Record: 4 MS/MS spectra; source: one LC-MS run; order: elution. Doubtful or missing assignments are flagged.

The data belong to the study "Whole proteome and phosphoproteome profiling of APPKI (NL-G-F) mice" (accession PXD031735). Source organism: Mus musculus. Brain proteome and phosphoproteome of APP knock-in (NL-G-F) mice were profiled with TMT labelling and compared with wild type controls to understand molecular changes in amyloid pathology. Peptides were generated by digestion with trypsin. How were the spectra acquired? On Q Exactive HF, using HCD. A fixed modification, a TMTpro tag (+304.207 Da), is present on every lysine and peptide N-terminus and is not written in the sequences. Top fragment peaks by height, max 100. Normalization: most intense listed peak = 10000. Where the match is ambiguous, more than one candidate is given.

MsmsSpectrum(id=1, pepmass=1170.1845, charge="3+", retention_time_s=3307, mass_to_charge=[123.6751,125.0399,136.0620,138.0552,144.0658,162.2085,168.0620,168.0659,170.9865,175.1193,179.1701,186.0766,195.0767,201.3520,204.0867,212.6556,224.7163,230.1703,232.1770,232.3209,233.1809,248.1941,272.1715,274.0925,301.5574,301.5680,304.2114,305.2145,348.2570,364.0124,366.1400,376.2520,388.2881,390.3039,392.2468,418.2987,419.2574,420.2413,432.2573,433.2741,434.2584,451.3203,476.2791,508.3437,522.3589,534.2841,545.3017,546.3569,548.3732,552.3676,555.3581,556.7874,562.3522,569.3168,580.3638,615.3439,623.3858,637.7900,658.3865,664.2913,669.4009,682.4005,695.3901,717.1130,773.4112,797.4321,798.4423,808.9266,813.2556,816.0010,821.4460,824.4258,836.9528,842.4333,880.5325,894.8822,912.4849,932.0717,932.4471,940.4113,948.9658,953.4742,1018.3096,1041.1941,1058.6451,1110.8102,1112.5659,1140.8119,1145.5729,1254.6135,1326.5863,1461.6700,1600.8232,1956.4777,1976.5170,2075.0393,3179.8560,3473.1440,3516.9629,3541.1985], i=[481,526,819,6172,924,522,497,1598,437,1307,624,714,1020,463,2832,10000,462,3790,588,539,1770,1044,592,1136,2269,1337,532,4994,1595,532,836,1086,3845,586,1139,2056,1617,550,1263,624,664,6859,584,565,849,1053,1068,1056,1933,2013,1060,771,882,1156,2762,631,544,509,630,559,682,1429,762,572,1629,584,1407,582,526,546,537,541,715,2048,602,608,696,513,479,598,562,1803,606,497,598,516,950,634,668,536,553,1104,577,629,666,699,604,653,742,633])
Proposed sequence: NGS[+79.9663]LDS[+79.9663]PGKQDAEDEEDEEDEK (very strong, 99%)
Precursor mass error: +1.2 ppm
Share of listed intensity explained: 21%
Species: Mus musculus
Annotation: 305.2145 = tag ion, 419.2574 = b1, 451.3203 = y1, 476.2791 = b2, 545.3017 = b3-H3PO4, 562.3522 = y2-H2O, 580.3638 = y2, 658.3865 = b4-H3PO4, 695.3901 = y3, 773.4112 = b5-H3PO4, 824.4258 = y4, 940.4113 = b6-H3PO4, 953.4742 = y5, 1326.5863 = y8

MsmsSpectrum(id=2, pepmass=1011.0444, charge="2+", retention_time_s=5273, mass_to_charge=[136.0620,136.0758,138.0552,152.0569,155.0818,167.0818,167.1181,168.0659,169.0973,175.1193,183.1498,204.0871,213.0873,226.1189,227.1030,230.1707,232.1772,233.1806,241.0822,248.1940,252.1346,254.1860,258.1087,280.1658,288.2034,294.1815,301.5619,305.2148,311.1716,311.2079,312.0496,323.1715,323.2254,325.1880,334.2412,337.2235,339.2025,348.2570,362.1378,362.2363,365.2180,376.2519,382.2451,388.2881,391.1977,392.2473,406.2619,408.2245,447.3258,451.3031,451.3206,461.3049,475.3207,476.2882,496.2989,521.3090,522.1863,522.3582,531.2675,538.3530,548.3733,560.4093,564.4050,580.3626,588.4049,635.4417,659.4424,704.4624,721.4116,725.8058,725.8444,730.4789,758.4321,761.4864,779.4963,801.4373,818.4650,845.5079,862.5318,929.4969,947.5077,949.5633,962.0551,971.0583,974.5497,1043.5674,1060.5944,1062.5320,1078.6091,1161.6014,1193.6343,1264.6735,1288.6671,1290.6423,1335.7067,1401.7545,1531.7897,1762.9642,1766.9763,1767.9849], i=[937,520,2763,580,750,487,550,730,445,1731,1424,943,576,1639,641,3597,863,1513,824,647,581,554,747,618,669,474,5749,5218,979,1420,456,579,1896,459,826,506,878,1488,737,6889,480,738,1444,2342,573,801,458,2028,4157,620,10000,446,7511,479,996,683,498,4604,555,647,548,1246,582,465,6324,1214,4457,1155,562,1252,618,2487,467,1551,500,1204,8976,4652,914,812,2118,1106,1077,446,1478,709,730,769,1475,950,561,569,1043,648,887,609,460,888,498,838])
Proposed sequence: GILAADESTGS[+79.9663]IAK (weak, 60%) / GILAADEST[+79.9663]GSIAK (very weak, 25%) / GILAADES[+79.9663]TGSIAK (very weak, 15%)
The site of the modification is ambiguous.
Annotation for the first candidate: 258.1087 = int. AAD, 305.2148 = tag ion, 334.2412 = a1, 362.2363 = b1, 447.3258 = a2, 451.3206 = y1, 475.3207 = b2, 522.3582 = y2, 560.4093 = a3, 588.4049 = b3, 635.4417 = y3, 659.4424 = b4, 704.4624 = y4-H3PO4, 730.4789 = b5, 761.4864 = y5-H3PO4, 845.5079 = b6, 862.5318 = y6-H3PO4, 949.5633 = y7-H3PO4, 962.0551 = prec-H3PO4++, 974.5497 = b7, 1043.5674 = b8-H2O, 1078.6091 = y8-H3PO4, 1193.6343 = y9-H3PO4, 1264.6735 = y10-H3PO4, 1288.6671 = b11-H3PO4, 1335.7067 = y11-H3PO4, 1401.7545 = b12-H3PO4

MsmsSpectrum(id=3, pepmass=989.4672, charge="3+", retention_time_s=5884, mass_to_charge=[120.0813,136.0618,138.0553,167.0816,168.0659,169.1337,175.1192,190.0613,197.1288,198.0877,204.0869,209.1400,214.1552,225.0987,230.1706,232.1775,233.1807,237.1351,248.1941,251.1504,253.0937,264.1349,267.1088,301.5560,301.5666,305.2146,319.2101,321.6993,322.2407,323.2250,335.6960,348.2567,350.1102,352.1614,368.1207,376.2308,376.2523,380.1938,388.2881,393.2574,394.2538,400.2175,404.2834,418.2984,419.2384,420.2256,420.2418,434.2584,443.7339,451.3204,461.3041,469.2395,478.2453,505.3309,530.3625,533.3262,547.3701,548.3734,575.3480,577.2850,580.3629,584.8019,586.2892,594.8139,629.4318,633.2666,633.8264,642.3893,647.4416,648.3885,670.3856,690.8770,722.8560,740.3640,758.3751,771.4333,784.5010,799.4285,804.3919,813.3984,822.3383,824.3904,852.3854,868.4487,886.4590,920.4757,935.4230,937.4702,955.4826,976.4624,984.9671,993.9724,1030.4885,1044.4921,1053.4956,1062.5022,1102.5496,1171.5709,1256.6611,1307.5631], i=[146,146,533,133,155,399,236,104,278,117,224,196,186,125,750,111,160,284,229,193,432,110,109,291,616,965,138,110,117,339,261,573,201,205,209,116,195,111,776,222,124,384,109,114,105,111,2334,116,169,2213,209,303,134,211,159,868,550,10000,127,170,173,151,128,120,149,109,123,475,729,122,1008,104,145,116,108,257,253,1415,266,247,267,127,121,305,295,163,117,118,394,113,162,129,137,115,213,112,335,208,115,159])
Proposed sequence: DLHESS[+79.9663]FSLSGS[+79.9663]QIDDHVPK (weak, 55%) / DLHESS[+79.9663]FS[+79.9663]LSGSQIDDHVPK (very weak, 15%) / DLHESS[+79.9663]FSLS[+79.9663]GSQIDDHVPK (very weak, 15%) / DLHESSFS[+79.9663]LSGS[+79.9663]QIDDHVPK (very weak, 10%)
The site of the modification is ambiguous.
Species: Mus musculus
Annotation for the first candidate: 120.0813 = F immonium, 169.1337 = int. VP-CO, 197.1288 = int. VP, 209.1400 = int. HV-CO, 225.0987 = int. DH-CO, 237.1351 = int. HV, 251.1504 = int. LH, 253.0937 = int. DH, 267.1088 = int. HE, 305.2146 = tag ion, 335.6960 = b3++, 352.1614 = int. DHV, 368.1207 = int. DDH, 380.1938 = int. LHE, 400.2175 = b4++, 420.2418 = b1, 443.7339 = b5++, 451.3204 = y1, 478.2453 = b6-H3PO4++, 505.3309 = a2, 530.3625 = y2-H2O, 533.3262 = b2, 548.3734 = y2, 629.4318 = y3-H2O, 642.3893 = a3, 647.4416 = y3, 670.3856 = b3, 740.3640 = y10++, 771.4333 = a4, 784.5010 = y4, 799.4285 = b4, 868.4487 = b5-H2O, 886.4590 = b5, 955.4826 = b6-H3PO4, 1102.5496 = b7-H3PO4

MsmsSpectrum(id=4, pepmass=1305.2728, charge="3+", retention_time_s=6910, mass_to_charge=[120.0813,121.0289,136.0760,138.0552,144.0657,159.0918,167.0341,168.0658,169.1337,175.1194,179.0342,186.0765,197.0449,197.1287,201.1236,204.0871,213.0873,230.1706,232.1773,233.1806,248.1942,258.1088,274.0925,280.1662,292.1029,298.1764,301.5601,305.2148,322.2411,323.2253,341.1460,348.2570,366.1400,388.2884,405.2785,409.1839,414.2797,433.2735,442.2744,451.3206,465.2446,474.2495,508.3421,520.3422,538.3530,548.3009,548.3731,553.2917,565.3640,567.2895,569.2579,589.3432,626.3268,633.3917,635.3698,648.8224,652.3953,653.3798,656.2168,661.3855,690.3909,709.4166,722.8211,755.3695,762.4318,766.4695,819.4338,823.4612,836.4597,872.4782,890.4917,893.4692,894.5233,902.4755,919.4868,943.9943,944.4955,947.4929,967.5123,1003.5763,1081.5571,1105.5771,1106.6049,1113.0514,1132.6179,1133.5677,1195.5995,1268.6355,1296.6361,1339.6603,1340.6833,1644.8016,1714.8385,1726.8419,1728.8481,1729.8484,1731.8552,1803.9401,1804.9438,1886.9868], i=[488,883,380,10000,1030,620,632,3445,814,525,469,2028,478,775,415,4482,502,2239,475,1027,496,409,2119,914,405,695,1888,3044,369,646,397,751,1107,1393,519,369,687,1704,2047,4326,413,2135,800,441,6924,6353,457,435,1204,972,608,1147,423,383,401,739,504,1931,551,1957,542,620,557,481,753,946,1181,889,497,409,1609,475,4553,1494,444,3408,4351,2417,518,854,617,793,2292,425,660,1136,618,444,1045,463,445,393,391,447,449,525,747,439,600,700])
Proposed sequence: HFTEQWYPVTLPT[+79.9663]GSGGSGGMGSGGGGGSGGGSGGK (weak, 60%) / HFTEQWYPVTLPTGSGGS[+79.9663]GGMGSGGGGGSGGGSGGK (very weak, 15%) / HFTEQWYPVTLPTGS[+79.9663]GGSGGMGSGGGGGSGGGSGGK (very weak, 10%) / HFTEQWYPVT[+79.9663]LPTGSGGSGGMGSGGGGGSGGGSGGK (very weak, 10%)
The site of the modification is ambiguous.
Species: Mus musculus
Annotation for the first candidate: 120.0813 = F immonium, 136.0760 = Y immonium, 159.0918 = W immonium, 280.1662 = int. PVT-H2O, 298.1764 = int. PVT, 305.2148 = tag ion, 414.2797 = a1, 442.2744 = b1, 451.3206 = y1, 465.2446 = b5-H2O++, 474.2495 = b5++, 508.3421 = y2, 565.3640 = y3, 567.2895 = b6++, 589.3432 = b2, 635.3698 = y4-NH3, 648.8224 = b7++, 652.3953 = y4, 690.3909 = b3, 709.4166 = y5, 819.4338 = b4, 823.4612 = y7, 893.4692 = y8-NH3, 902.4755 = b12++, 943.9943 = b13-H3PO4++, 944.4955 = b13-H3PO4++ M+1, 947.4929 = b5, 967.5123 = y9, 1081.5571 = y11, 1105.5771 = a6, 1133.5677 = b6, 1195.5995 = y13, 1268.6355 = a7, 1296.6361 = b7, 1339.6603 = y15, 1803.9401 = b12, 1804.9438 = b12 M+1, 1886.9868 = b13-H3PO4